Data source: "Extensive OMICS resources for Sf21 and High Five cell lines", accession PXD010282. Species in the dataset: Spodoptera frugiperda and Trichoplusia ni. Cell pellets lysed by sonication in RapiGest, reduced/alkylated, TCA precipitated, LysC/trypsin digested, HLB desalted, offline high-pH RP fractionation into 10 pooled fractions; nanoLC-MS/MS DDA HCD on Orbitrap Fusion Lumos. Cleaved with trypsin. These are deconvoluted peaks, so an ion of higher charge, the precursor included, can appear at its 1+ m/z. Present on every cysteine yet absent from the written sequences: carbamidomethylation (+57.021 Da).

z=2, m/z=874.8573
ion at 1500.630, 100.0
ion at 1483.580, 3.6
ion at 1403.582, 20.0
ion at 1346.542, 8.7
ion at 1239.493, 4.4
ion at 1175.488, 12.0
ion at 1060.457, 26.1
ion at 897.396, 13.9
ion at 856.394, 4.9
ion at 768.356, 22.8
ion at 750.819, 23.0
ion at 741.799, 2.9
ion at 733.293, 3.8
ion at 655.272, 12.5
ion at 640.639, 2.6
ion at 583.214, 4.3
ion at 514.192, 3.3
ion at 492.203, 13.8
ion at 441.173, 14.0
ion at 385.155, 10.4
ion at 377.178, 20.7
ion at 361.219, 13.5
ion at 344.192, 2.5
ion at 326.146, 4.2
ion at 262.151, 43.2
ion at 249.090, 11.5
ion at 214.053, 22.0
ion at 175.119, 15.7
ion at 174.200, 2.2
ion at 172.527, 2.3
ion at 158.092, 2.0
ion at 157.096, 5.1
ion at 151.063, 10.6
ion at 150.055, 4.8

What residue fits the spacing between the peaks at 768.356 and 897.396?
The separation is 129.040, consistent with glutamate (E) at residue mass 129.043.

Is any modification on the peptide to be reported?
Yes, specifically oxidation on M2 and deamidation on N12.

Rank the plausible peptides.
TM[Oxidation]PGGNDYELYN[Deamidated]DSR, confident

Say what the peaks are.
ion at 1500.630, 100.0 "y13"
ion at 1483.580, 3.6 "y13-17"
ion at 1403.582, 20.0 "y12"
ion at 1346.542, 8.7 "y11"
ion at 1239.493, 4.4 "b11-18"
ion at 1175.488, 12.0 "y9"
ion at 1060.457, 26.1 "y8"
ion at 897.396, 13.9 "y7"
ion at 856.394, 4.9 "?"
ion at 768.356, 22.8 "y6"
ion at 750.819, 23.0 "y13^2"
ion at 741.799, 2.9 "y13-18^2"
ion at 733.293, 3.8 "?"
ion at 655.272, 12.5 "y5"
ion at 640.639, 2.6 "?"
ion at 583.214, 4.3 "?"
ion at 514.192, 3.3 "?"
ion at 492.203, 13.8 "y4"
ion at 441.173, 14.0 "int. PGGND"
ion at 385.155, 10.4 "b4-18"
ion at 377.178, 20.7 "y3"
ion at 361.219, 13.5 "?"
ion at 344.192, 2.5 "?"
ion at 326.146, 4.2 "int. PGGN"
ion at 262.151, 43.2 "y2"
ion at 249.090, 11.5 "b2"
ion at 214.053, 22.0 "?"
ion at 175.119, 15.7 "y1"
ion at 174.200, 2.2 "?"
ion at 172.527, 2.3 "?"
ion at 158.092, 2.0 "y1-17"
ion at 157.096, 5.1 "?"
ion at 151.063, 10.6 "?"
ion at 150.055, 4.8 "?"